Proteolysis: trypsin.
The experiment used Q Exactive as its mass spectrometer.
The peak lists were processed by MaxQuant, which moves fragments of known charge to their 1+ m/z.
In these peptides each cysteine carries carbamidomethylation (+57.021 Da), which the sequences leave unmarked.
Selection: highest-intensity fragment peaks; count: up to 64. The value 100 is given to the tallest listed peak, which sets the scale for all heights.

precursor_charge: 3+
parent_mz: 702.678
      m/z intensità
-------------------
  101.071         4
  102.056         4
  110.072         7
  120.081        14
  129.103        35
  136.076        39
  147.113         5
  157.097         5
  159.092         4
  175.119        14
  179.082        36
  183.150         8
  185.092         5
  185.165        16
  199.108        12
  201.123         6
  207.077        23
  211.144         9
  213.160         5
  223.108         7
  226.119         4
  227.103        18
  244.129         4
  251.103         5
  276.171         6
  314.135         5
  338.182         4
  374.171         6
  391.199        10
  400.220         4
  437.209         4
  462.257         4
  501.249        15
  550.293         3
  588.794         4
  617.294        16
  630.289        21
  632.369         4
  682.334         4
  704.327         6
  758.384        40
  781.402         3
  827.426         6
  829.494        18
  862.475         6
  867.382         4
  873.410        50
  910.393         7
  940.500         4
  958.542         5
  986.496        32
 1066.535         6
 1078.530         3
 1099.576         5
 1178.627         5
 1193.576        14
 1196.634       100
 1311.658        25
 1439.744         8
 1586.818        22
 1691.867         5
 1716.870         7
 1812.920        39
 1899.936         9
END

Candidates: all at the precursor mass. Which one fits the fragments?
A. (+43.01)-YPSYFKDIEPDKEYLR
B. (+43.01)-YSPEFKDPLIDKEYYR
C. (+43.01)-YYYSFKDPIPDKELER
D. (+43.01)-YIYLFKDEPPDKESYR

B fits best. The b and y ions that match come to 3 for A, 18 for B, 3 for C and 6 for D.

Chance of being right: 0.85
Peak annotations: 102.056 [Imm-E], 120.081 [Imm-F], 136.076 [Imm-Y], 157.097 [internal SP-CO], 175.119 [y(1)], 179.082 [a(1)], 183.150 [internal PL-CO], 185.092 [internal SP], 199.108 [internal PE-CO], 207.077 [b(1)], 211.144 [internal PL], 227.103 [internal PE], 244.129 [internal KD], 276.171 [internal FK], 314.135 [internal SPE], 338.182 [y(2)], 374.171 [internal PEF], 391.199 [internal FKD], 437.209 [y(6)^2], 501.249 [y(3)], 550.293 [y(8)^2], 617.294 [internal PEFKD], 630.289 [y(4)], 758.384 [y(5)], 873.410 [y(6)], 910.393 [b(7)], 986.496 [y(7)], 1099.576 [y(8)], 1178.627 [y(9)-H2O], 1196.634 [y(9)], 1311.658 [y(10)], 1439.744 [y(11)], 1586.818 [y(12)], 1812.920 [y(14)], 1899.936 [y(15)]